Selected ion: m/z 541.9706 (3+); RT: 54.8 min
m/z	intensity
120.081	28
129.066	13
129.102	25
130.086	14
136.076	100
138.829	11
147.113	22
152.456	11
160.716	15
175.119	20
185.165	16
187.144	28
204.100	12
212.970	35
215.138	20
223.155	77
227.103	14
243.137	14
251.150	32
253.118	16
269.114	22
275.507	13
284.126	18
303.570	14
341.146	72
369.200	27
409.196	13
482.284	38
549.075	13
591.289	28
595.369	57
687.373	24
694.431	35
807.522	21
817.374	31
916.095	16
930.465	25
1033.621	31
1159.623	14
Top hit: HLPGADPELVLLGHR (99%)
Precursor mass error: +0.4 ppm
Cleavages seen: 8 of 14
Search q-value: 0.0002
Source protein: Selenoprotein M (SELENOM, E1BKK9)
Location: 72-86
Organism: Bos taurus
Annotated peaks:
ion	m/z
int GA	129.066
y1	175.119
a2	223.155
int PE	227.103
b2	251.150
int ADP	284.126
int PGAD	341.146
y3	369.200
b8(2+)	409.196
y4	482.284
b6	591.289
y5	595.369
y13(2+)	687.373
y6	694.431
y7	807.522
b8	817.374
b9	930.465
y9	1033.621

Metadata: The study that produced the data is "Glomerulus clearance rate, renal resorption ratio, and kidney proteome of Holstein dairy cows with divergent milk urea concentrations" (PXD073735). The sample analysed here came from Bos taurus. Experimental condition: strain: German Holstein; material: kidney cortex and medulla; medium: total mixed ration, 15% crude protein. Proteolysis was carried out with trypsin. The mass spectrometer used for acquisition was Q Exactive HF.